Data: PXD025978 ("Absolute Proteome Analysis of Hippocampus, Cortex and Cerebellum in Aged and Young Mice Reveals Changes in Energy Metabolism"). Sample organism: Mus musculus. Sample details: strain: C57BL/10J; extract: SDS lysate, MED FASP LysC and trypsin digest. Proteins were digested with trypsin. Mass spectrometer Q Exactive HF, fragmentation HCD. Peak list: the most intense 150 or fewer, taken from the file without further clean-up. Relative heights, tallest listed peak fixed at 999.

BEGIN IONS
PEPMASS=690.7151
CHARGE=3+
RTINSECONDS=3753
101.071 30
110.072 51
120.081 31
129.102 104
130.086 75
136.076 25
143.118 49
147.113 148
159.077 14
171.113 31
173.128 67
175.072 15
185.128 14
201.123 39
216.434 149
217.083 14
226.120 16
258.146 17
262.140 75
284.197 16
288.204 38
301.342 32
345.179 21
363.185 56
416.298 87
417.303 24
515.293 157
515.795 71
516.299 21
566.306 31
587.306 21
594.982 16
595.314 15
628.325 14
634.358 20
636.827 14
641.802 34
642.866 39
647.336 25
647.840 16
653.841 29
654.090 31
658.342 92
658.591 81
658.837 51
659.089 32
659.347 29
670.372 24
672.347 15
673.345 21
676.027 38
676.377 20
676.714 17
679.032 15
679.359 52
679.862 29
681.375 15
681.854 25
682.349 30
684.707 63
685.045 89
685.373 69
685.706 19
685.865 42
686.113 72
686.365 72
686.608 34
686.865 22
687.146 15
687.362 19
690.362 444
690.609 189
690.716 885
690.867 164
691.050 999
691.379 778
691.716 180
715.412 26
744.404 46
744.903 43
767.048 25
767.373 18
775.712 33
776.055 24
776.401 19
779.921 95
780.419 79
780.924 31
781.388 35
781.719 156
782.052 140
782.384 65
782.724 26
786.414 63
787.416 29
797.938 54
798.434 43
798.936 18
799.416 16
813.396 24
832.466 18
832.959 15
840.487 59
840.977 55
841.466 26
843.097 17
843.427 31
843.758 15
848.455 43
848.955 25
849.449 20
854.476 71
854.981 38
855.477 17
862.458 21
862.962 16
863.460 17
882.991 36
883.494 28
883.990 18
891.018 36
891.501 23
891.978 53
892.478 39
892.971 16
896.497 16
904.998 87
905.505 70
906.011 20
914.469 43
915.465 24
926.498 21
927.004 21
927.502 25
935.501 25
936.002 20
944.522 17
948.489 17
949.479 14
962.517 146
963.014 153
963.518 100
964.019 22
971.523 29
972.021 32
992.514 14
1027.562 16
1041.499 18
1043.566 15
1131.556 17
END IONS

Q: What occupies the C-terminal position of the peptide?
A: Lysine (K).

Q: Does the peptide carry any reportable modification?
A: No, none to report.

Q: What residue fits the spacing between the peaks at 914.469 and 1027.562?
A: The gap equals 113.093 and corresponds to leucine or isoleucine (L/I), which has a residue mass of 113.084.

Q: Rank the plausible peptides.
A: SLQSRVDQIVGRGPTITDK
Match confidence: very strong
Could also be: none found

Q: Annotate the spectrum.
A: 147.113 (y1), 262.140 (y2), 363.185 (y3), 944.522 (y9), 1043.566 (y10), 642.866 (y12^2+), 935.501 (y17^2+), 201.123 (b2), 786.414 (b7), 914.469 (b8), 1027.562 (b9), 670.372 (b12^2+), 797.938 (b15^2+), 854.476 (b16^2+), 904.998 (b17^2+), 962.517 (b18^2+), 129.102 (y1-H2O), 130.086 (y1-NH3), 345.179 (y3-H2O), 926.498 (y9-H2O), 634.358 (y12-NH3^2+), 896.497 (b17-NH3^2+), 173.128 (a2), 684.707 (prec-H2O^3+), 685.045 (prec-NH3^3+), 690.716 (prec^3+), 101.071 (Q immonium), 691.050 (prec^3+ M+1), 691.379 (prec^3+ M+2), 691.716 (prec^3+ M+3), 787.416 (b7 M+1), 798.434 (b15^2+ M+1), 798.936 (b15^2+ M+2), 854.981 (b16^2+ M+1), 855.477 (b16^2+ M+2), 905.505 (b17^2+ M+1), 906.011 (b17^2+ M+2), 915.465 (b8 M+1), 927.502 (y9-H2O M+1), 936.002 (y17^2+ M+1), 963.014 (b18^2+ M+1), 963.518 (b18^2+ M+2), 964.019 (b18^2+ M+3)

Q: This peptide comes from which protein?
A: Potassium voltage-gated channel, subfamily Q, member 2 (Kcnq2, B7ZBW2), residues 554 to 572.

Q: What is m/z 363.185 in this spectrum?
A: It is y3 at m/z 363.185: the last 3 residues (TDK), charge 1+.

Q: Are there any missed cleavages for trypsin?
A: 2, C-terminal to R5 and R12.

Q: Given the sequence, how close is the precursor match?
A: The error is +0.3 ppm, given a calculated m/z of 690.7149.